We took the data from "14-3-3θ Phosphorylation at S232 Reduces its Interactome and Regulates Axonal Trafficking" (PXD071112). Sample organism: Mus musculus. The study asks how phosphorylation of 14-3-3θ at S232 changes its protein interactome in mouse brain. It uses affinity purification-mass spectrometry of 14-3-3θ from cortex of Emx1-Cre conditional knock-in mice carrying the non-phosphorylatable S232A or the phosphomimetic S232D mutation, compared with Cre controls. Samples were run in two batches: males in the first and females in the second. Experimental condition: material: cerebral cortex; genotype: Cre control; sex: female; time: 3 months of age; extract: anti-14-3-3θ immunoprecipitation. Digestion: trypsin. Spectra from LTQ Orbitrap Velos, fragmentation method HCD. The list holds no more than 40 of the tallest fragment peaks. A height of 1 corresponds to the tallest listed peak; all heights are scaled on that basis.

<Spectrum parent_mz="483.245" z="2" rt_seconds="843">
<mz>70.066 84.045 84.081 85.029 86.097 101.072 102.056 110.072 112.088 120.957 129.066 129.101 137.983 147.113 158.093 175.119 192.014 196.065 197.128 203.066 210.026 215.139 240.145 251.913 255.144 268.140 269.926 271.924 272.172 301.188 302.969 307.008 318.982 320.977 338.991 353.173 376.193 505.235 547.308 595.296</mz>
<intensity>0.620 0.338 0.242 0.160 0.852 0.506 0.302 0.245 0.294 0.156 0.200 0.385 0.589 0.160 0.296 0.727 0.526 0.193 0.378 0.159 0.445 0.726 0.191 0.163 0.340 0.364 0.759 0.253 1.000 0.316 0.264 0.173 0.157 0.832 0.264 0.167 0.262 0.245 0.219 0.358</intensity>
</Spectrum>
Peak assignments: 175.12 = y1; 272.17 = y2; 595.30 = y5; 158.09 = y1-NH3; 255.14 = y2-NH3; 353.17 = y6-H2O(2+); 102.06 = a1; 215.14 = a2; 70.07 = Imm-P; 84.05 = Imm-E-H2O; 86.10 = Imm-L/I; 101.07 = Imm-Q; 110.07 = Imm-H; 112.09 = Imm-R-NH3
Top candidate: EIQGHEPR (unlikely, 35%); something else (likely, 65%)
Neutral mass: 964.475 Da